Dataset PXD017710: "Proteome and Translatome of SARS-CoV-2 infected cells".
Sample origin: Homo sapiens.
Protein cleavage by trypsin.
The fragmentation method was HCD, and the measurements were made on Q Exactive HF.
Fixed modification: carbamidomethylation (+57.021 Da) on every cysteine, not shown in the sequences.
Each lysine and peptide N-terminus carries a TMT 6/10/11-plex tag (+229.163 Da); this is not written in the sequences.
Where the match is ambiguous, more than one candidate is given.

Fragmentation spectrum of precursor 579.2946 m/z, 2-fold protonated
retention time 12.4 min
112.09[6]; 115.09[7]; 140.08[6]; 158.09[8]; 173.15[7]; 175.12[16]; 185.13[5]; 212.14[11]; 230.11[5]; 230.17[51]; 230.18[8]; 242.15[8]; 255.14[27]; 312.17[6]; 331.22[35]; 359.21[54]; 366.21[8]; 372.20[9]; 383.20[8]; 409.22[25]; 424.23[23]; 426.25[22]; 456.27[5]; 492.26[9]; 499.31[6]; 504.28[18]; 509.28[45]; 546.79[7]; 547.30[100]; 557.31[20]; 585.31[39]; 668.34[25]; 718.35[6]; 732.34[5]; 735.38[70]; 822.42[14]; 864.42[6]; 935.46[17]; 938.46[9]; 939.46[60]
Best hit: EPEM(ox)PGPR
Conf.: 99%
Intensity explained: 70% | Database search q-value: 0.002 | Protein: Protein DEK (DEK, P35659) | Neutral mass: 1156.575 Da | Order not shown by the fragments: P5-P7
Peak labels: Imm-R-NH3 (112.09), y1-NH3 (158.09), y1 (175.12), tag ion (230.17), y2-NH3 (255.14), y3-NH3 (312.17), a1 (331.22), b1 (359.21), y4-NH3 (409.22), y4 (426.25), b2 (456.27), y5-CH4SO (509.28), prec-CH4SO++ (547.30), a3 (557.31), b3 (585.31), b4-CH4SO (668.34), b4 (732.34), y7-CH4SO (735.38), b6-CH4SO (822.42)